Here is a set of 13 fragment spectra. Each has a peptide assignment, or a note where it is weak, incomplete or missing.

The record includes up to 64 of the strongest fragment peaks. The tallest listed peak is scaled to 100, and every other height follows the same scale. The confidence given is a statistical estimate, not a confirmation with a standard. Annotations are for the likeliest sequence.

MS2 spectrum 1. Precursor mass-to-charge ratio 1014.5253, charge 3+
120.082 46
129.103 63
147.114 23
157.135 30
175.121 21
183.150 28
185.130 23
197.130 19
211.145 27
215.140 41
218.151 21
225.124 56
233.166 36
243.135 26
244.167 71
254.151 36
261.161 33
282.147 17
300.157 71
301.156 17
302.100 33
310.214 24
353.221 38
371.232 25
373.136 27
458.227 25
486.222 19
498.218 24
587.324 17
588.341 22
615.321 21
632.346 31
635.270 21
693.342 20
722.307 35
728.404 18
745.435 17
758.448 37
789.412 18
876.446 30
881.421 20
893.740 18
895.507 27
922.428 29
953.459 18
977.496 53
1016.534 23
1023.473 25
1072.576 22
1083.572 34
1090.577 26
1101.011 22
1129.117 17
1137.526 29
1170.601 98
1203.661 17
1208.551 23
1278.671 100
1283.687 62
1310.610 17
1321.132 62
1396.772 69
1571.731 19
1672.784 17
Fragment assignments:
147.11: y1
244.17: y2
789.41: y9
876.45: y10
977.50: y11
1090.58: y12
1203.66: y13
1072.58: y21 2+
1129.12: y22 2+
1278.67: y25 2+
185.13: b2
300.16: b3
486.22: b5
1083.57: b20 2+
1170.60: b22 2+
129.10: y1-H2O
282.15: b3-H2O
157.14: a2
458.23: a5
254.15: internal GVP
302.10: internal N[+0.9840]GE
373.14: internal AN[+0.9840]GE
Best candidate: IAN[+0.9840]GEPSDLIC[+57.0215]DRPISVLLTSSGTSGGVPK
Est. probability: 90%

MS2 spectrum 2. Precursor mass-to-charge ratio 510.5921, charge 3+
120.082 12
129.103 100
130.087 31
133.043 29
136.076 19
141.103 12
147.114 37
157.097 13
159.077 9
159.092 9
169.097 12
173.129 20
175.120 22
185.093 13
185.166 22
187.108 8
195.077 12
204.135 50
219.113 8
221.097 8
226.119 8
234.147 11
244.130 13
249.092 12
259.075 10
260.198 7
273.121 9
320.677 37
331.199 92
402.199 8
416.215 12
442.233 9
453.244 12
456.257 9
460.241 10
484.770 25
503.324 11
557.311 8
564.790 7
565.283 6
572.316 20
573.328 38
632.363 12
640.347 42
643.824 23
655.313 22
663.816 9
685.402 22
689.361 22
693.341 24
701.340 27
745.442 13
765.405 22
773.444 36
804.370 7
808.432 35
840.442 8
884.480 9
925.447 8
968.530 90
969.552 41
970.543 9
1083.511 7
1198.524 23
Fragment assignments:
147.11: y1
204.14: y2
416.22: y4
572.32: y5
685.40: y6
968.53: y8
484.77: y8 2+
564.79: y9 2+
643.82: y11 2+
701.34: y12 2+
244.13: b2
402.20: b4
663.82: b11 2+
129.10: y1-H2O
130.09: y1-NH3
187.11: y2-NH3
226.12: b2-H2O
655.31: b11-NH3 2+
765.41: internal PWLRPD
133.04: immonium C(cam)
159.09: immonium W
Best candidate: KN[+0.9840]GTC[+57.0215]PWLRPDGK
Est. probability: 99%

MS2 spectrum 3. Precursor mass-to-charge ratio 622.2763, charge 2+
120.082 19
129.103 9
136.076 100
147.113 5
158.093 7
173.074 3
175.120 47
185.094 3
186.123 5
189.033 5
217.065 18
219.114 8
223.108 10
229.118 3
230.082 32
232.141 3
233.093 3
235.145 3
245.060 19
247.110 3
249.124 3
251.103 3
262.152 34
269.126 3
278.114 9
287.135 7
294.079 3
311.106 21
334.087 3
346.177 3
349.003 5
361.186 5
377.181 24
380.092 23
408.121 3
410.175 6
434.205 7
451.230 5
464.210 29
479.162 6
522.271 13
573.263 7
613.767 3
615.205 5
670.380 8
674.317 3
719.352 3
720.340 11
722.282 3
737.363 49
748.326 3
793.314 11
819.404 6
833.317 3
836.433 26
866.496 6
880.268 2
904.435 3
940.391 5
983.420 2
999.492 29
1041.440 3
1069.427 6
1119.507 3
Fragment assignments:
175.12: y1
451.23: y3
522.27: y4
737.36: y6
836.43: y7
999.49: y8
245.06: b2
408.12: b3
722.28: b6
793.31: b7
940.39: b8
1069.43: b9
158.09: y1-NH3
287.14: y2-NH3
434.21: y3-NH3
719.35: y6-H2O
720.34: y6-NH3
819.40: y7-NH3
217.07: a2
1041.44: a9
613.77: p-NH3 2+
219.11: internal AF
377.18: internal YVN
120.08: immonium F
136.08: immonium Y
Best candidate: M[+15.9949]D[-18.0106]YVNTAFER
Est. probability: 90%

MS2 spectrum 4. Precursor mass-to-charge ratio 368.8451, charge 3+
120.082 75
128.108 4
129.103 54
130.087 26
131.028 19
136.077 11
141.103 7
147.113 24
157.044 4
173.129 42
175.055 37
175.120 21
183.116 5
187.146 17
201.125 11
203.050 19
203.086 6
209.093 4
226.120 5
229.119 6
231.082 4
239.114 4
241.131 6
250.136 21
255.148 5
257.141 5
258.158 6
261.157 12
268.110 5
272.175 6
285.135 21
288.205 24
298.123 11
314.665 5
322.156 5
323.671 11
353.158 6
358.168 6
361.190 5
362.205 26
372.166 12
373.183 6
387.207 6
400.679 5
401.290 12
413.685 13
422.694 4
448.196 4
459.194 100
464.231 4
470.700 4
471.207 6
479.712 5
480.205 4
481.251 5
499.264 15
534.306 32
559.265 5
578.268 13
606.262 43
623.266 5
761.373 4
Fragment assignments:
147.11: y1
261.16: y2
362.21: y3
499.26: y4
250.14: y4 2+
323.67: y5 2+
231.08: b2
459.19: b4
606.26: b5
372.17: b6 2+
422.69: b7 2+
479.71: b8 2+
129.10: y1-H2O
130.09: y1-NH3
481.25: y4-H2O
241.13: y4-H2O 2+
314.67: y5-H2O 2+
413.69: b7-H2O 2+
470.70: b8-H2O 2+
203.09: a2
578.27: a5
201.13: internal LD-CO
229.12: internal LD
239.11: internal HT
257.14: internal FH-CO
285.14: internal FH
353.16: internal HTN
120.08: immonium F
Best candidate: M[+15.9949]T[-18.0106]LDFHTNK
Est. probability: 75%
Lower-ranked matches: M[+15.9949]TLD[-18.0106]FHTNK 15%

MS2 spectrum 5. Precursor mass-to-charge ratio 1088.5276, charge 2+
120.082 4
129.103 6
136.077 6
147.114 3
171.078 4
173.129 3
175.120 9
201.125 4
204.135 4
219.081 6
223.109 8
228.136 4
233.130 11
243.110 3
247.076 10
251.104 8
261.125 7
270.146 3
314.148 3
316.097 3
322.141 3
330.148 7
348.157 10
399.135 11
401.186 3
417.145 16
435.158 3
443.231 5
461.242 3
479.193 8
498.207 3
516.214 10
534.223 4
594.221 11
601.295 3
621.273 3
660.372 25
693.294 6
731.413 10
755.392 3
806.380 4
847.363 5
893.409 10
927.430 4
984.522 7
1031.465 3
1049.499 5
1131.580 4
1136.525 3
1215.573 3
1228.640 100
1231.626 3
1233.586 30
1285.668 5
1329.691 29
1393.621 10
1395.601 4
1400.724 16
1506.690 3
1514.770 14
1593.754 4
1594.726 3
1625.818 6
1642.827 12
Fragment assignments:
175.12: y1
660.37: y6
731.41: y7
984.52: y10
1131.58: y11
1228.64: y12
1329.69: y13
1400.72: y14
1514.77: y15
1642.83: y16
247.08: b2
435.16: b4
534.22: b5
847.36: b8
1625.82: y16-NH3
316.10: b3-H2O
417.15: b4-H2O
516.21: b5-H2O
219.08: a2
173.13: internal TV-CO
201.13: internal TV
228.14: internal VQ
243.11: internal QN
270.15: internal ATP
314.15: internal QNA
401.19: internal FN[-17.0265]GV
443.23: internal TVQN
120.08: immonium F
Best candidate: DMSTVQNATPFN[-17.0265]GVAPSTTVR
Est. probability: 70%
Lower-ranked matches: something else 30%

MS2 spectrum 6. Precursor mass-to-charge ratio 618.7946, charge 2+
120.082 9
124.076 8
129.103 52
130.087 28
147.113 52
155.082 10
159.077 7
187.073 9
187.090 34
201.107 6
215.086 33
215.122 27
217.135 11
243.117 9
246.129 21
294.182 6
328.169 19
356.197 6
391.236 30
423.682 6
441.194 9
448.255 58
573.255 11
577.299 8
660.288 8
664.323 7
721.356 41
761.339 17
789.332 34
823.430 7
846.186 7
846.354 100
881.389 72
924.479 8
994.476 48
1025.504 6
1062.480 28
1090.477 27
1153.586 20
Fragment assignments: no assignments
Best candidate: no peptide assigned

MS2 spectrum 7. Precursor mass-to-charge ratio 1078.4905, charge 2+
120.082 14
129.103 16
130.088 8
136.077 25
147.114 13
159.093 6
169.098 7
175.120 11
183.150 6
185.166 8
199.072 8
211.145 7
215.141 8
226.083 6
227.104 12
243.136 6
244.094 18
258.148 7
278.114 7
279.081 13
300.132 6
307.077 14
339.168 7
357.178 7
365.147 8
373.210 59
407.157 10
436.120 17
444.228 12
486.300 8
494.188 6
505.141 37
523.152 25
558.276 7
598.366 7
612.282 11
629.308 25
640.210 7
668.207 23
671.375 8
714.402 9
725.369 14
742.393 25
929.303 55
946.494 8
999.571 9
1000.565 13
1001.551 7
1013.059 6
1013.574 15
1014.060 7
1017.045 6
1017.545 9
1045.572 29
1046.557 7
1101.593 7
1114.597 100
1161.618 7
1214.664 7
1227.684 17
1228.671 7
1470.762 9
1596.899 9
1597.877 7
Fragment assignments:
147.11: y1
373.21: y3
486.30: y4
671.38: y6
946.49: y8
1017.55: y9
1114.60: y10
1227.68: y11
1470.76: y13
307.08: b2
436.12: b3
523.15: b4
929.30: b7
129.10: y1-H2O
130.09: y1-NH3
258.15: y2-H2O
505.14: b4-H2O
668.21: b5-H2O
279.08: a2
169.10: internal PA
183.15: internal LP-CO
211.15: internal LP
215.14: internal EL-CO
226.08: internal NE-H2O
227.10: internal PE
243.14: internal EL
244.09: internal NE
278.11: internal YN
339.17: internal NEL-H2O
357.18: internal NEL
365.15: internal SYN
407.16: internal YNE
444.23: internal PAFQ
494.19: internal ESYN
629.31: internal PAFQNA
120.08: immonium F
136.08: immonium Y
Best candidate: C[+39.9949]YESYNELPAFQNALPEK
Est. probability: 75%
Lower-ranked matches: something else 25%

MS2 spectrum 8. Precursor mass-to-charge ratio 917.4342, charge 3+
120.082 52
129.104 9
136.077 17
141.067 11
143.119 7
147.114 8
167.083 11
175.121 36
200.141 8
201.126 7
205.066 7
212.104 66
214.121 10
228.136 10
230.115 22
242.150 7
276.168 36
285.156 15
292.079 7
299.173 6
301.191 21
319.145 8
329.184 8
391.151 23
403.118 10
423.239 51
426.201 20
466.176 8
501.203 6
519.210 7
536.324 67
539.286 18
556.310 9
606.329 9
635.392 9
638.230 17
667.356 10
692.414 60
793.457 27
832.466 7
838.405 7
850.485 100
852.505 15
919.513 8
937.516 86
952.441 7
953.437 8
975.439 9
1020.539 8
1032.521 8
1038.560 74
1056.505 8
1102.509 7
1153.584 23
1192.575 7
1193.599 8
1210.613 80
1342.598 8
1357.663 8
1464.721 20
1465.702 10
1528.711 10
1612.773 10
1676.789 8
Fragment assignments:
175.12: y1
276.17: y2
423.24: y3
536.32: y4
635.39: y5
692.41: y6
793.46: y7
850.49: y8
937.52: y9
1038.56: y10
1153.58: y11
1210.61: y12
1357.66: y13
1528.71: y15
838.41: y16 2+
953.44: y18 2+
230.12: b3
329.18: b4
556.31: b6
975.44: b9
832.47: y8-H2O
919.51: y9-H2O
1020.54: y10-H2O
1193.60: y12-NH3
1464.72: y15-CH4SO
141.07: b2-H2O
212.10: b3-H2O
426.20: b5-NH3
539.29: b6-NH3
667.36: b7-NH3
1056.51: b10-H2O
301.19: a4
200.14: internal NI-CO
205.07: internal M[+15.9949]G
214.12: internal VN
228.14: internal NI
242.15: internal IQ
285.16: internal AVN
292.08: internal C[+57.0215]M
391.15: internal C[+57.0215]MV
466.18: internal FGNM[+15.9949]
519.21: internal QC[+57.0215]MV
120.08: immonium F
Best candidate: GTAVNIQC[+57.0215]MVFGNM[+15.9949]GDTSGTGVLFTR with an M+1 precursor
Est. probability: 98%

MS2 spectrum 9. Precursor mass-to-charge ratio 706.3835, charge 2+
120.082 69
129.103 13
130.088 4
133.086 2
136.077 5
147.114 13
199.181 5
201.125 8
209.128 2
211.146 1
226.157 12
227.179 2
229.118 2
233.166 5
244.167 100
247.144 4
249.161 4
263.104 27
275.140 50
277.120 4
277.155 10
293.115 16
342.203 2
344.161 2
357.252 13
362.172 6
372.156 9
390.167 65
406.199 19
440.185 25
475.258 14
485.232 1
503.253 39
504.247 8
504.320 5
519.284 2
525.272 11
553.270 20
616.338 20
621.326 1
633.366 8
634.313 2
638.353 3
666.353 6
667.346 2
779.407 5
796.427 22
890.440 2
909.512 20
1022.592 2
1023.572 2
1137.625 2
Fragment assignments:
147.11: y1
244.17: y2
357.25: y3
504.32: y4
633.37: y5
796.43: y6
909.51: y7
1022.59: y8
1137.63: y9
275.14: b2
390.17: b3
503.25: b4
616.34: b5
779.41: b6
129.10: y1-H2O
130.09: y1-NH3
226.16: y2-H2O
372.16: b3-H2O
890.44: b7-H2O
247.14: a2
362.17: a3
475.26: a4
199.18: internal II-CO
201.13: internal DI-CO
211.15: internal IP
227.18: internal II
229.12: internal DI
249.16: internal IY-CO
263.10: internal FD
277.12: internal EF
277.16: internal IY
293.12: internal YE
342.20: internal DII
406.20: internal IYE
440.19: internal YEF
519.28: internal IIYE
553.27: internal IYEF
120.08: immonium F
136.08: immonium Y
Best candidate: [+27.9949]-VFDIIYEFIPK
Est. probability: 90%

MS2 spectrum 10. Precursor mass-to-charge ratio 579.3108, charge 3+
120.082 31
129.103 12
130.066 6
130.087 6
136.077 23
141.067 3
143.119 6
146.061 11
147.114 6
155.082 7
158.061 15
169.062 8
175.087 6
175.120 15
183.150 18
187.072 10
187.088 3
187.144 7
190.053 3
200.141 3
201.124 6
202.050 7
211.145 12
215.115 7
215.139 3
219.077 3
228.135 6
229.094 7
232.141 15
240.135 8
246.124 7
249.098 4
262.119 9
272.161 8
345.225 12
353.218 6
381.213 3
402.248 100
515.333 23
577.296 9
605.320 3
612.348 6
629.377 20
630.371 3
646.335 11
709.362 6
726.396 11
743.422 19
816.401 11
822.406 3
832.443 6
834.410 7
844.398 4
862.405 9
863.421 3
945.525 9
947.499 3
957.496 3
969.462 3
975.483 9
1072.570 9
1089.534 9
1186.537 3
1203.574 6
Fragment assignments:
175.12: y1
232.14: y2
345.23: y3
402.25: y4
515.33: y5
629.38: y6
743.42: y7
1072.57: y10
605.32: y11 2+
187.07: b2
215.12: y2-NH3
612.35: y6-NH3
726.40: y7-NH3
169.06: b2-H2O
381.21: b4-H2O
646.34: b6-H2O
862.41: b8-H2O
975.48: b9-H2O
1089.53: b10-H2O
1203.57: b11-H2O
187.14: internal TI-CO
200.14: internal IN-CO
215.14: internal TI
228.14: internal IN
229.09: internal NN
Best candidate: EGVIQHS[+27.9949]TINNLGIGR
Est. probability: 65%
Lower-ranked matches: EGVIQHST[+27.9949]INNLGIGR 20%

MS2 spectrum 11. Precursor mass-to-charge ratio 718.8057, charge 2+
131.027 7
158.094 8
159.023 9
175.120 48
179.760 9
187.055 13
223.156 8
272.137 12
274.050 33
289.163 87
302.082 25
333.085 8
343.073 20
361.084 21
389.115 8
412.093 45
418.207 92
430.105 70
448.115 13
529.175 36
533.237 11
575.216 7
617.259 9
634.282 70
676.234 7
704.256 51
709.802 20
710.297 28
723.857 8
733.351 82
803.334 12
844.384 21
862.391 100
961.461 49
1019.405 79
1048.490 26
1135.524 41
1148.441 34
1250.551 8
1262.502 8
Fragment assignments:
175.12: y1
289.16: y2
418.21: y3
533.24: y4
634.28: y5
733.35: y6
862.39: y7
961.46: y8
1048.49: y9
1135.52: y10
302.08: b3
389.12: b4
575.22: b6
704.26: b7
803.33: b8
1019.41: b10
1148.44: b11
1262.50: b12
158.09: y1-NH3
272.14: y2-NH3
617.26: y5-NH3
844.38: y7-H2O
187.06: b2-H2O
709.80: p-H2O 2+
710.30: p-NH3 2+
Best candidate: M[+15.9949]GD[-18.0106]SSVEVTDENR
Est. probability: 45%
Lower-ranked matches: something else 55%

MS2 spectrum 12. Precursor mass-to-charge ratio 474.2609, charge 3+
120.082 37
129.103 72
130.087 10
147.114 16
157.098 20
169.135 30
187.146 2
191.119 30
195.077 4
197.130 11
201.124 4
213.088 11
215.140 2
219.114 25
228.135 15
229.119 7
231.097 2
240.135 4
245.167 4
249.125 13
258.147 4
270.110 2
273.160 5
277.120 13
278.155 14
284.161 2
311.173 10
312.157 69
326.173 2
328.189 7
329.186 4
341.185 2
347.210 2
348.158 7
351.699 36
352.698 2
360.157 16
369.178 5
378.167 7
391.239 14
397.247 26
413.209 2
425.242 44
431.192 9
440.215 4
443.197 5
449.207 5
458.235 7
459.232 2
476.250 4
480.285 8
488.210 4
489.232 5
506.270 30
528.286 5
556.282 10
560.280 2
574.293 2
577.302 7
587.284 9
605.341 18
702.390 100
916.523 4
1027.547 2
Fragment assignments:
147.11: y1
278.16: y2
391.24: y3
506.27: y4
605.34: y5
702.39: y6
351.70: y6 2+
916.52: y8
157.10: b2
228.14: b3
130.09: y1-NH3
1027.55: y9-H2O
587.28: b6-H2O
129.10: a2
169.14: internal PV-CO
187.15: internal TI-CO
191.12: internal AF-CO
197.13: internal PV
201.12: internal DL-CO
213.09: internal ET-H2O
215.14: internal TI
219.11: internal AF
229.12: internal DL
231.10: internal ET
249.13: internal FE-CO
277.12: internal FE
312.16: internal PVD
328.19: internal VDL
348.16: internal AFE
360.16: internal FET-H2O
378.17: internal FET
425.24: internal IPVD
449.21: internal AFET
459.23: internal VDLM
556.28: internal PVDLM
120.08: immonium F
Best candidate: GVAFETIPVDLMK with an M+1 precursor
Est. probability: 99%

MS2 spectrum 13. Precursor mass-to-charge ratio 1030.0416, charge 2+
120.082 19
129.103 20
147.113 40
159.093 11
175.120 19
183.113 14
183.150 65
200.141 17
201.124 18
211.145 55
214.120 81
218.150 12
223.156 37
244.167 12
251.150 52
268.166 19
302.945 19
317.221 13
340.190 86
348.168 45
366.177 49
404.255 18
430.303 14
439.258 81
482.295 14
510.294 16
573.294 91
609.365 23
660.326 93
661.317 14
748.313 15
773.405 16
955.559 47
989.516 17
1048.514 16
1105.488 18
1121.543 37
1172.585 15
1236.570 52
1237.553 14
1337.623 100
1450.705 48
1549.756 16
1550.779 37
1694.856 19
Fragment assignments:
147.11: y1
218.15: y2
573.29: y5
660.33: y6
773.41: y7
1121.54: y10
1236.57: y11
1337.62: y12
1450.71: y13
1549.76: y14
268.17: b3
510.29: b5
609.37: b6
129.10: y1-H2O
200.14: y2-H2O
201.12: y2-NH3
1694.86: b16-H2O
482.30: a5
340.19: internal PLE
439.26: internal PLEV
Best candidate: GLPLEVITN[+0.9840]GYQISPEEAK
Est. probability: 99%

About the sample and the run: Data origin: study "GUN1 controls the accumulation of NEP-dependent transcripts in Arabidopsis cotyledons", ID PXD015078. The specimen is from Arabidopsis thaliana. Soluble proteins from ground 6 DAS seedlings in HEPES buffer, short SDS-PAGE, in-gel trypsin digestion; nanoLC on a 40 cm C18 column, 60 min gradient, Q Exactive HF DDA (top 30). The protease here was trypsin.